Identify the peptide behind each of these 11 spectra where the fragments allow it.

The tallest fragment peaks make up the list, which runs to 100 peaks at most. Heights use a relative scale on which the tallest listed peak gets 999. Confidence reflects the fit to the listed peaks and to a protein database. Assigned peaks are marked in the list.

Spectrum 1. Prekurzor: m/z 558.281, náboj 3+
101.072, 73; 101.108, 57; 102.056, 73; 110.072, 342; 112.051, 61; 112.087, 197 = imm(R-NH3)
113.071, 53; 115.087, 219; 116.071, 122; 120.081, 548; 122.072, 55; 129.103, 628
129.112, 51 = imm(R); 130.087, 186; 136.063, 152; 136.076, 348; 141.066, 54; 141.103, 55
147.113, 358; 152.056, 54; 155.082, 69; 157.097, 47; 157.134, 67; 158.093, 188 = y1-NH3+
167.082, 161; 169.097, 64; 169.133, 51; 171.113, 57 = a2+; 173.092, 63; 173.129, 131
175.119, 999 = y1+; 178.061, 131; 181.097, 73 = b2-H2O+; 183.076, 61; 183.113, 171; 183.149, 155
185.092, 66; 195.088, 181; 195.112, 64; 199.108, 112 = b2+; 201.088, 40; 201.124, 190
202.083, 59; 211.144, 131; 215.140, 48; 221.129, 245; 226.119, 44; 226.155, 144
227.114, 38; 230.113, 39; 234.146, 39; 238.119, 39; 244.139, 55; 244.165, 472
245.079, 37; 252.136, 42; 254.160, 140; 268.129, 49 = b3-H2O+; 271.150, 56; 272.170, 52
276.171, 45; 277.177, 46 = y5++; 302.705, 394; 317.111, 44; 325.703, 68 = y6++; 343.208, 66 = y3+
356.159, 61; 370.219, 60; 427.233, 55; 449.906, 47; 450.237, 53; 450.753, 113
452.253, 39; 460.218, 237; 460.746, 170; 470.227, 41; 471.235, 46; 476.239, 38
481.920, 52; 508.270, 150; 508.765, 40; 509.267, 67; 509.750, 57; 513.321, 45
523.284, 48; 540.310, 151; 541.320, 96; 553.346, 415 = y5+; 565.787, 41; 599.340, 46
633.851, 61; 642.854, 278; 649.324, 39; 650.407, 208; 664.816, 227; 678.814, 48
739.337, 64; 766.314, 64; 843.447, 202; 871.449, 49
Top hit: TPSVSVDVAS[Phospho]PPLPAR 35%; alternatively TPSVS[Phospho]VDVASPPLPAR 25%; alternatively TPS[Phospho]VSVDVASPPLPAR 20%; alternatively T[Phospho]PSVSVDVASPPLPAR 5%
These differ only in where the modification sits.

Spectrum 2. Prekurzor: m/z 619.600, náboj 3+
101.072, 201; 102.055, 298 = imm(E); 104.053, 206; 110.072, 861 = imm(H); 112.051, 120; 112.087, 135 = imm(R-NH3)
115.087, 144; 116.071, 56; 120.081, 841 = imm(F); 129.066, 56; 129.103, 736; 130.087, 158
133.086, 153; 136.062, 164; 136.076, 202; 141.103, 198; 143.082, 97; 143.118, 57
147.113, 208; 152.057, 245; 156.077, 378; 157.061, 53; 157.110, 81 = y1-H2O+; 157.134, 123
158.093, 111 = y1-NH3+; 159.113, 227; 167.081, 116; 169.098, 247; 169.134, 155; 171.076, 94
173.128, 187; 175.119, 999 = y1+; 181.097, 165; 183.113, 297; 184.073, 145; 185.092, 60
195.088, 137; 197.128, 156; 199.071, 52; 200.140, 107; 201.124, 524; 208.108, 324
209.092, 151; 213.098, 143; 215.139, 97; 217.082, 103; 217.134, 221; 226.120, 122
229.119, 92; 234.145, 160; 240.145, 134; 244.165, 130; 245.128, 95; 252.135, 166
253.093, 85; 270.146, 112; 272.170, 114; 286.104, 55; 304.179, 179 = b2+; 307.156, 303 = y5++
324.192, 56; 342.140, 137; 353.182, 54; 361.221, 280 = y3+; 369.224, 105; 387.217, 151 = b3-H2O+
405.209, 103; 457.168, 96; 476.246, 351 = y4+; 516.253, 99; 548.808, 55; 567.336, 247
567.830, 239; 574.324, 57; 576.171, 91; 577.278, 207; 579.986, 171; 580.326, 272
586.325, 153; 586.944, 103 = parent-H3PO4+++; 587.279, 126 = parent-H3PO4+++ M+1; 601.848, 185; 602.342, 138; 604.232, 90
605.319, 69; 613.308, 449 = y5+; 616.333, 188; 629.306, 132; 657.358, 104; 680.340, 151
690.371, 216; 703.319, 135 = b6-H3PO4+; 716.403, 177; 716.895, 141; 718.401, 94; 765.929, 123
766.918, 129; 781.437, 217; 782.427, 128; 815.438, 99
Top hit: RFTNS[Phospho]DSENLHDSVR 40%; alternatively RFT[Phospho]NSDSENLHDSVR 35%; alternatively RFTNSDS[Phospho]ENLHDSVR 10%
These differ only in where the modification sits.

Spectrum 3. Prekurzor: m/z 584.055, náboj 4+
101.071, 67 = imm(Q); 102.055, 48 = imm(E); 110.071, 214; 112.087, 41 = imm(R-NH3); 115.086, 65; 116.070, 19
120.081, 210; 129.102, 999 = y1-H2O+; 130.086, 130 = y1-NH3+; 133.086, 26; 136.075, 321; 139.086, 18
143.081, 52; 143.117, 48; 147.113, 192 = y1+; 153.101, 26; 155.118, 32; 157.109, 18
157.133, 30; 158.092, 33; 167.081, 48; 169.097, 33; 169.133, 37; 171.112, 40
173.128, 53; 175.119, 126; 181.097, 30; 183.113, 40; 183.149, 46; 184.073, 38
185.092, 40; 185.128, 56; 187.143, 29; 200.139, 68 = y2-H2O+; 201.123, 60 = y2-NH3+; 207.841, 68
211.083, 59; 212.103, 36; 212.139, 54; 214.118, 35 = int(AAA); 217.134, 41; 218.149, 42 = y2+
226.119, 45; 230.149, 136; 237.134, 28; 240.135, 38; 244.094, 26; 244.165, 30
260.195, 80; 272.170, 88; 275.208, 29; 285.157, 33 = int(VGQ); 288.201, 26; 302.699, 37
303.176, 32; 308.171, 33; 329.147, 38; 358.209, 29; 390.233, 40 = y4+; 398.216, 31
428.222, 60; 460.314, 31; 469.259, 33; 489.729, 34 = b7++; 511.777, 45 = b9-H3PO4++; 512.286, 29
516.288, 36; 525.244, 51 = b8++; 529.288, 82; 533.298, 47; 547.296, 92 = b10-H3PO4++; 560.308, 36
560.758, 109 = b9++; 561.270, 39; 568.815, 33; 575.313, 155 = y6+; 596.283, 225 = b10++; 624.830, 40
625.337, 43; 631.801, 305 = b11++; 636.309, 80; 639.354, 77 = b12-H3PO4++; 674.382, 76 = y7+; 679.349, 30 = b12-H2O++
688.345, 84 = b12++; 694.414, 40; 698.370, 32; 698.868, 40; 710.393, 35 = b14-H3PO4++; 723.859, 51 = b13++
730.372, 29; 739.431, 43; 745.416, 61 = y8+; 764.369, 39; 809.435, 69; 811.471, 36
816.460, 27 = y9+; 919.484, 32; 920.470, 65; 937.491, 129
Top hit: RQS[Phospho]REQLAAAALAAAAVGQTAAK 99%

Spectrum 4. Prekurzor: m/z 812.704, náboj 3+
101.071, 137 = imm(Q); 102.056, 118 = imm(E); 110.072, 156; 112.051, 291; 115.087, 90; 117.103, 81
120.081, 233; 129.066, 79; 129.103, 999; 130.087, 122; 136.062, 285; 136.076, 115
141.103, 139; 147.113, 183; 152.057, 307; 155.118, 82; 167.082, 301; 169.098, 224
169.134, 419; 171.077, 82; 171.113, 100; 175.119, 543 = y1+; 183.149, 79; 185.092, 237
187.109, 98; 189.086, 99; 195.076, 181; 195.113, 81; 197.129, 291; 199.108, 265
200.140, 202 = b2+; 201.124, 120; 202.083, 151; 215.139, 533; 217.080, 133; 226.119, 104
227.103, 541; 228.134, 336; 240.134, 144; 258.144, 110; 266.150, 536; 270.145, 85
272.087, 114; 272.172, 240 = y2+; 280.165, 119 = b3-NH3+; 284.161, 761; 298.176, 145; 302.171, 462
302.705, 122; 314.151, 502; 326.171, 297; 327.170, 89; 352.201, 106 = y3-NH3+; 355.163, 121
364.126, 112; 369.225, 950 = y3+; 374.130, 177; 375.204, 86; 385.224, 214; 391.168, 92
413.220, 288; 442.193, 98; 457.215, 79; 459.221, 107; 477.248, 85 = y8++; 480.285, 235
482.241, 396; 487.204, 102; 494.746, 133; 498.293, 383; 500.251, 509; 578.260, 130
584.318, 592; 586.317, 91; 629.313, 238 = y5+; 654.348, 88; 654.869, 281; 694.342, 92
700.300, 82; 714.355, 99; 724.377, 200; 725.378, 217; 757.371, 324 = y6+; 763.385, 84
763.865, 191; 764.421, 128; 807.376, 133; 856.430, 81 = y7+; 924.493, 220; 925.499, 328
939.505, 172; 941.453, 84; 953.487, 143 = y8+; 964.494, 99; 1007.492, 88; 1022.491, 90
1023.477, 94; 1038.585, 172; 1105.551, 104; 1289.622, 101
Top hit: AKPEVMAGDTQSTS[Phospho]PVQMEPPR 30%; alternatively AKPEVMAGDT[Phospho]QSTSPVQMEPPR 20%; alternatively AKPEVMAGDTQS[Phospho]TSPVQMEPPR 20%; alternatively AKPEVMAGDTQST[Phospho]SPVQMEPPR 15%
These differ only in where the modification sits.

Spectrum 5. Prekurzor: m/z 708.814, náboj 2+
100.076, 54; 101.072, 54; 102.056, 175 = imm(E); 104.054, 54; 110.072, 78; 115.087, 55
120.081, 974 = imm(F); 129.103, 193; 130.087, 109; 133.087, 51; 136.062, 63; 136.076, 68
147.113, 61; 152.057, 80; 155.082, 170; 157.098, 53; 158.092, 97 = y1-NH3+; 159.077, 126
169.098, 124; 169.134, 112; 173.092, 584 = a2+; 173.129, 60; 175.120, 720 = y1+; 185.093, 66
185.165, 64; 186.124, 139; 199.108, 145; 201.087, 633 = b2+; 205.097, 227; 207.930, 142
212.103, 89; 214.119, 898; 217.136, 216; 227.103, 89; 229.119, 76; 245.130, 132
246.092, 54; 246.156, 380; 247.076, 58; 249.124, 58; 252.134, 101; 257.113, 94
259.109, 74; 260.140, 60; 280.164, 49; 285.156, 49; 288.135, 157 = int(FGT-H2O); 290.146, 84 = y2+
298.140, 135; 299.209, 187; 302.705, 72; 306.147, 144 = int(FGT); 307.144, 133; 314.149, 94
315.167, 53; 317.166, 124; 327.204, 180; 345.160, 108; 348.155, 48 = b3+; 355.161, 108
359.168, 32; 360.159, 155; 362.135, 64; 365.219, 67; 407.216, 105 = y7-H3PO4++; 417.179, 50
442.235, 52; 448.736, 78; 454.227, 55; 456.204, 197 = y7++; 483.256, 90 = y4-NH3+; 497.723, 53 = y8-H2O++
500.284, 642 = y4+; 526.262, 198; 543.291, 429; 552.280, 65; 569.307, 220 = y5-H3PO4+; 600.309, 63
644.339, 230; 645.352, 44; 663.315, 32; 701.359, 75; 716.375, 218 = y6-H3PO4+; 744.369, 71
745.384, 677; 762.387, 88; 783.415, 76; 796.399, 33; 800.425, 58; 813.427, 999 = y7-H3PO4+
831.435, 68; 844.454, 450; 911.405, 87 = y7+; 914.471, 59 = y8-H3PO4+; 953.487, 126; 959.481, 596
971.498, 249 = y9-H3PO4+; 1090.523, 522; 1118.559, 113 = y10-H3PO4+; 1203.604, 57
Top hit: AEFGTPFS[Phospho]PLDR 99%

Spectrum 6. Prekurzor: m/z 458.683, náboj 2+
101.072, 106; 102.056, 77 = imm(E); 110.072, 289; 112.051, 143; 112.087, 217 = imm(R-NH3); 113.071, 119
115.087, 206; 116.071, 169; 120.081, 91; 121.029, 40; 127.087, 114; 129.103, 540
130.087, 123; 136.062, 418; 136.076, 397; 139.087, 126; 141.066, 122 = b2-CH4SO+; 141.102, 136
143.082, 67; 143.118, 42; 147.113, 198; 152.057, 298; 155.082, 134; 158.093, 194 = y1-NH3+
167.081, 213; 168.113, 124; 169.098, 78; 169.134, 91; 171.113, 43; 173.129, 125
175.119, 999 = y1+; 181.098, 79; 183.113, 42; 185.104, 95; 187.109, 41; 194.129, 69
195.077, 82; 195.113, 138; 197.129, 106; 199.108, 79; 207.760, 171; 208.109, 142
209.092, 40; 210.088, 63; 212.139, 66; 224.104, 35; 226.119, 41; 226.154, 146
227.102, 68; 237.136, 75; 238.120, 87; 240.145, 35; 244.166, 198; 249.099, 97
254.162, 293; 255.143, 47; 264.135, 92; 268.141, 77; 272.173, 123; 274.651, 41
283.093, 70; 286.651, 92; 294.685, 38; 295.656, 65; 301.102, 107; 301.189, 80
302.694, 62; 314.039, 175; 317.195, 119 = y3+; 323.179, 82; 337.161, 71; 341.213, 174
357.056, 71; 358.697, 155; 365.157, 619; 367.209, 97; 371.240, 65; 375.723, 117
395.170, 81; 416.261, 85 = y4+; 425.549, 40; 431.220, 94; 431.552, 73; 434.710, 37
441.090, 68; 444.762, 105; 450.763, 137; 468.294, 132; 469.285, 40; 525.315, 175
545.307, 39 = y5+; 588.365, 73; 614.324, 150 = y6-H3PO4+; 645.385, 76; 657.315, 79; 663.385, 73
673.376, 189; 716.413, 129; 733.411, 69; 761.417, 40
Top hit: M[Oxidation]GS[Phospho]EVAAR 90%

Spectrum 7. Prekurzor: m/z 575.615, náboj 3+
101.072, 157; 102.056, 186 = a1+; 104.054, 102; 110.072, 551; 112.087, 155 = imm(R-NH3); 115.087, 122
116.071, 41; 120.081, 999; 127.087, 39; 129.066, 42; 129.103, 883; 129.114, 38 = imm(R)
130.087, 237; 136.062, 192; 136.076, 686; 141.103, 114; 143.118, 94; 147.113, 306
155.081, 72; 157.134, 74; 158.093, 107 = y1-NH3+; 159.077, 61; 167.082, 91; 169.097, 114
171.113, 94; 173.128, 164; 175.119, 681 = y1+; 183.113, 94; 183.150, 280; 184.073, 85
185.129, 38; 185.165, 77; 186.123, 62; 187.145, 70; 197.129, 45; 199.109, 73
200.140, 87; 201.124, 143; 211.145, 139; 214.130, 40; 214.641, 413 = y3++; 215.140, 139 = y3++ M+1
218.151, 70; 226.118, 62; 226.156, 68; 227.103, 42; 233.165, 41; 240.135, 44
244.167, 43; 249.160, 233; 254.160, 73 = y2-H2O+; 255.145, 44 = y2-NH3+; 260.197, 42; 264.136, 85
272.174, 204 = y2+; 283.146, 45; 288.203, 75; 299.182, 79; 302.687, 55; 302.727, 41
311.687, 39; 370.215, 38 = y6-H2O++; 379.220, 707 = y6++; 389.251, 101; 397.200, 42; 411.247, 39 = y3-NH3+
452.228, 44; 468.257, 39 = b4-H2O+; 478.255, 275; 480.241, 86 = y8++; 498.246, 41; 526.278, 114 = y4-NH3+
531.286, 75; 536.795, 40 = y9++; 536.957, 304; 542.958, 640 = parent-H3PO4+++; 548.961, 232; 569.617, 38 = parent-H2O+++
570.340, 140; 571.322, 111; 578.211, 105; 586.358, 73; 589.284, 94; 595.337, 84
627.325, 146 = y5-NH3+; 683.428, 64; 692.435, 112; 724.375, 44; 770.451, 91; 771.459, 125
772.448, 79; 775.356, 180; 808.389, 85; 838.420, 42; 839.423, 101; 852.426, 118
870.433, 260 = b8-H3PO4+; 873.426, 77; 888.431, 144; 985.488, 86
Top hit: ESLRS[Phospho]LSDLTDRPR 55%; alternatively ES[Phospho]LRSLSDLTDRPR 30%
These differ only in where the modification sits.

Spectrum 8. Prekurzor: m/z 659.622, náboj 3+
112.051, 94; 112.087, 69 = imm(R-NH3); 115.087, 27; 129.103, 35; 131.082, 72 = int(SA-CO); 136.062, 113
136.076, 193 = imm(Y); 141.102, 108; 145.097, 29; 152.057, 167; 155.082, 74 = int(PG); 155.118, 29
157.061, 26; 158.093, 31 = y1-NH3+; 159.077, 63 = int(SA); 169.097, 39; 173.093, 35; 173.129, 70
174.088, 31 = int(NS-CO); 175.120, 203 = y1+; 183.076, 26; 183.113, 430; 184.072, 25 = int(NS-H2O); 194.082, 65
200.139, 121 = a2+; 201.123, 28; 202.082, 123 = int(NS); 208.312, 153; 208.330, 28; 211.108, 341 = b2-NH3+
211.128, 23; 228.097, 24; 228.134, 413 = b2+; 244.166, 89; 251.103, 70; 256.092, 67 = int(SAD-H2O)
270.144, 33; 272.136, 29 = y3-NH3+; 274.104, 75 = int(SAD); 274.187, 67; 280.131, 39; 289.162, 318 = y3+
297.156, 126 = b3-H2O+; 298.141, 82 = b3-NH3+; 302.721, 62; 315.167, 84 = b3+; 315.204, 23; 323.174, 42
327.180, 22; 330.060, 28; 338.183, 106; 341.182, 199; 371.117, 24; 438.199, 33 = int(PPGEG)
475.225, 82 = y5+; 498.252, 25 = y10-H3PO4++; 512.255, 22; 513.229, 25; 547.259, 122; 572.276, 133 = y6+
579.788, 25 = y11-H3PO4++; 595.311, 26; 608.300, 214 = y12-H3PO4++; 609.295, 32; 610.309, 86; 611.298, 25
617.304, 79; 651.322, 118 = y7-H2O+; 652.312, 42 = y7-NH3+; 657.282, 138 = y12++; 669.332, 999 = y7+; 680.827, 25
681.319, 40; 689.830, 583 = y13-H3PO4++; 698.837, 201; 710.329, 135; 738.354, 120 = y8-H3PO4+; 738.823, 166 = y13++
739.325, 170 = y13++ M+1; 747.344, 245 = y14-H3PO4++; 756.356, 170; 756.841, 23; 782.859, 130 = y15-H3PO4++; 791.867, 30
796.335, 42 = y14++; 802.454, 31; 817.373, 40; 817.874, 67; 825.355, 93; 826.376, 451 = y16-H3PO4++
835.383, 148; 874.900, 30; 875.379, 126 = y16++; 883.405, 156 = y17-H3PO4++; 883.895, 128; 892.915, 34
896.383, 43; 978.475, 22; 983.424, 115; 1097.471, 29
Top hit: LNSADYGYTRS[Phospho]PPGEGGR 80%; alternatively LNSADYGYT[Phospho]RSPPGEGGR 15%
These differ only in where the modification sits.

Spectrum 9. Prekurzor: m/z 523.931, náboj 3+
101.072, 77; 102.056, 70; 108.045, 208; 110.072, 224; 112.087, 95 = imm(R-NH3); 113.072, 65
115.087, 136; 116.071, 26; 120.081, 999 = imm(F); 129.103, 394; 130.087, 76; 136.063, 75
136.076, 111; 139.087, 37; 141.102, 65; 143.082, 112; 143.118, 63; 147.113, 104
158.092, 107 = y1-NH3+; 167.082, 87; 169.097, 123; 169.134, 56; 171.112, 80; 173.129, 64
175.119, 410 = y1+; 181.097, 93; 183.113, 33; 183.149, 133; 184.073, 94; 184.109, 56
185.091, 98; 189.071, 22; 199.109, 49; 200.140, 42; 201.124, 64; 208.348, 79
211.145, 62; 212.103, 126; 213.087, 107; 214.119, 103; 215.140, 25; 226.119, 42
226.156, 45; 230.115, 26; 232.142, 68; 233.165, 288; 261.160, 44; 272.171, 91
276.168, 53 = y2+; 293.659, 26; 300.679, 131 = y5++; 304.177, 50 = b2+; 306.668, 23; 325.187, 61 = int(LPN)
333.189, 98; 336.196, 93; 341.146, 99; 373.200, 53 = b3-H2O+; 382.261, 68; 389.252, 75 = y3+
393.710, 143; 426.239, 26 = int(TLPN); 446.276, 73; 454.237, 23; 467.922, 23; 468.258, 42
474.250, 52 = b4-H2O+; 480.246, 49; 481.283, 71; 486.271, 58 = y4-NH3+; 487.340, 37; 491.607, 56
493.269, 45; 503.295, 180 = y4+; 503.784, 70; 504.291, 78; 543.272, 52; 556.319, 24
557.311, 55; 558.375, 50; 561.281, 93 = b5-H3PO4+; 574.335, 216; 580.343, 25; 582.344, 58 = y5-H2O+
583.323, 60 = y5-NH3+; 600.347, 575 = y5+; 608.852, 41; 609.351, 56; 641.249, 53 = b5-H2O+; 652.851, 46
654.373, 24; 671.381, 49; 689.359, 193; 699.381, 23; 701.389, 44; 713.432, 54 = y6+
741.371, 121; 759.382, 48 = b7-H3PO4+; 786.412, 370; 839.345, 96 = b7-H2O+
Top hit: RFSTS[Phospho]PTLPNLTR 45%; alternatively RFS[Phospho]TSPTLPNLTR 35%; alternatively RFST[Phospho]SPTLPNLTR 15%
These differ only in where the modification sits.

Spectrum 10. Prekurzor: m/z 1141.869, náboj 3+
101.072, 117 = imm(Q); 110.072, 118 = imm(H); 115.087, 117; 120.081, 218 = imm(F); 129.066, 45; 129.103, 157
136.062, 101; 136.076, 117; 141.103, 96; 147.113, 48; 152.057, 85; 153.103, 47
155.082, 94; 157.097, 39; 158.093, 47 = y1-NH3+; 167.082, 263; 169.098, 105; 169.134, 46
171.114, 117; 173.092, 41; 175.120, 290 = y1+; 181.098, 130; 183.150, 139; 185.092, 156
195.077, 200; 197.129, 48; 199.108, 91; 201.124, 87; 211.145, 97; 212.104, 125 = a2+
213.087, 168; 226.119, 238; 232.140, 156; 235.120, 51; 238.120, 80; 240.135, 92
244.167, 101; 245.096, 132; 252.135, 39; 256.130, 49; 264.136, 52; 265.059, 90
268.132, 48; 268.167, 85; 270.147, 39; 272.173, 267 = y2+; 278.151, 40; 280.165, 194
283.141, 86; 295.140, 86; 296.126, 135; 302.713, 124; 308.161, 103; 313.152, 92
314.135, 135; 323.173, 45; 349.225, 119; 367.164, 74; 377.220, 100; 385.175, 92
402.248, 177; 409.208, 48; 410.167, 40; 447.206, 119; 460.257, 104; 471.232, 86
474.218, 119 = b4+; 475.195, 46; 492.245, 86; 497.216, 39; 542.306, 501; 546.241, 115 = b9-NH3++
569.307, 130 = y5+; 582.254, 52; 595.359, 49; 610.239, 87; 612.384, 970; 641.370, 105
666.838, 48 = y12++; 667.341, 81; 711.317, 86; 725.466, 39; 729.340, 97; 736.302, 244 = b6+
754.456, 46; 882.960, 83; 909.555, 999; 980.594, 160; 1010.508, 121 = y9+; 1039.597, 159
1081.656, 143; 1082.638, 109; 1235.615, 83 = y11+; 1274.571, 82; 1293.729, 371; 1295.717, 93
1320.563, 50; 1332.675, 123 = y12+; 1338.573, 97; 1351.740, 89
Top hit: [Gln->pyro-Glu]-QQPHFDPQFHPQIQAQT[Phospho]PPQPSAWPAEPR 90%

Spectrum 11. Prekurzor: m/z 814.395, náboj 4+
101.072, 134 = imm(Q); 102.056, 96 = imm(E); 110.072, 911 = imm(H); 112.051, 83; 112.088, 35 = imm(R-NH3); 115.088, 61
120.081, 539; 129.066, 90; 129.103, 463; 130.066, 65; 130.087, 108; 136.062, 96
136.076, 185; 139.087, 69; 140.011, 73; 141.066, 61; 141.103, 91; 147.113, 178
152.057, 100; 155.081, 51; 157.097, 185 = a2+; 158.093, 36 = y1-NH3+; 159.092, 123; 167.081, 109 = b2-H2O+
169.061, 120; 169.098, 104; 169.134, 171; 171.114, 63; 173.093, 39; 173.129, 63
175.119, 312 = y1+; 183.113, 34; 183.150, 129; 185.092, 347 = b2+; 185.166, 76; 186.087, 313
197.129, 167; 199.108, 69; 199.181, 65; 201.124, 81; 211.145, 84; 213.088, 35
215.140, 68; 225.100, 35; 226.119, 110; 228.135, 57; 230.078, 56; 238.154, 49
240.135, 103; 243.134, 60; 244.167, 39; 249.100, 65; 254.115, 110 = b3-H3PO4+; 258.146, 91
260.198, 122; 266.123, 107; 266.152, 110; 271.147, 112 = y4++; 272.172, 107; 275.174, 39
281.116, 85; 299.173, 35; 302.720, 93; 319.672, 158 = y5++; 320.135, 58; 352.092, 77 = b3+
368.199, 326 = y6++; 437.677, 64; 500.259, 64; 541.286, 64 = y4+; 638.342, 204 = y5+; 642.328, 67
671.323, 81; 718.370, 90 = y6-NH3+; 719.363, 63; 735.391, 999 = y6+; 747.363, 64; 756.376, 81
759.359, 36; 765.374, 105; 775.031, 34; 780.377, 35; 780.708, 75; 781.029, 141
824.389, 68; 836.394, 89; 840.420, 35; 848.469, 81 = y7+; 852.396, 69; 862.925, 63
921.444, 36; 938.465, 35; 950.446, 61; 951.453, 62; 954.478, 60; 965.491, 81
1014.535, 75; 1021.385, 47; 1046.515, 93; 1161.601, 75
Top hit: SPS[Phospho]PVDNLDVTELQHQHSTQIIPPHTQR 60%; alternatively S[Phospho]PSPVDNLDVTELQHQHSTQIIPPHTQR 25%
These differ only in where the modification sits.

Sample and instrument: The sample was prepared from Neurospora crassa. Cleavage enzyme: trypsin. Mass spectrometer: Q Exactive.